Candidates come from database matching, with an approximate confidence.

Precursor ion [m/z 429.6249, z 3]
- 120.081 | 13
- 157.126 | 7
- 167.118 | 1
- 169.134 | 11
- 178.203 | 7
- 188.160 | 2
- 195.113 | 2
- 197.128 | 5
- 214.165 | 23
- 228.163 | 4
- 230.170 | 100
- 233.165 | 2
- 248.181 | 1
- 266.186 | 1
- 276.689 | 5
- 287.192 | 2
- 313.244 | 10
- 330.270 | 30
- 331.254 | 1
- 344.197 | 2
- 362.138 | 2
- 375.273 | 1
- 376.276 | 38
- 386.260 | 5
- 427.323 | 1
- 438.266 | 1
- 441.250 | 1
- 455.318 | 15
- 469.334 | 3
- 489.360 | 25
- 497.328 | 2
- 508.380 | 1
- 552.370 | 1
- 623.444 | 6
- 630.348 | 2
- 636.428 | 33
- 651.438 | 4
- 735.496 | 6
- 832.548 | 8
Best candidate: K[TMT6plex]PPVFLK[TMT6plex] (more likely than not)
Assignments:
ion	m/z
y1+	376.276
y2+	489.360
y3+	636.428
y4+	735.496
y5+	832.548
b2+	455.318
b2++	228.163
b3+	552.370
b3++	276.689
b4+	651.438
a1+	330.270
a2+	427.323
a4+	623.444
PP-CO internal	167.118
PV-CO internal	169.134
PP internal	195.113
PV internal	197.128
PVF internal	344.197
PPVF internal	441.250
imm. F	120.081
intact tag	230.170

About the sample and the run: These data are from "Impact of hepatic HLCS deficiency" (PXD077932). Material from Mus musculus was analysed. Conditions of this sample: run type: fraction series; material: liver; genotype: Hlcs floxed; time: 24 h fasted; tmt mix: eGFP-injected control and iCre-injected Hlcs liver knockout; fraction: 12. The proteins had been digested by trypsin. Instrument = Orbitrap Fusion Lumos; fragmentation = HCD.